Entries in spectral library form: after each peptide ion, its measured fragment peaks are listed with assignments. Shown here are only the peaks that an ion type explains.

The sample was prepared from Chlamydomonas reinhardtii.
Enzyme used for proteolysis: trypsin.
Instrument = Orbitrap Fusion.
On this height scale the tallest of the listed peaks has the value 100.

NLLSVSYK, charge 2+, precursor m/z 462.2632
72.081; 10 imm(V)
84.081; 6 imm(K-NH3)
86.097; 66 imm(L/I)
87.056; 11 a1
129.102; 10 y1-H2O
130.086; 8 y1-NH3
136.075; 7 imm(Y)
147.112; 15 y1
187.108; 5 internal SV
200.139; 100 a2
228.134; 19 b2
274.139; 6 internal SVS
310.175; 17 y2
324.191; 4 b3-NH3
341.216; 7 b3
387.220; 2 internal LSVS
397.207; 24 y3
410.235; 2 b4-H2O
496.273; 7 y4
583.307; 35 y5
678.383; 5 y6-H2O
696.390; 40 y6
Match confidence: near certain, 99%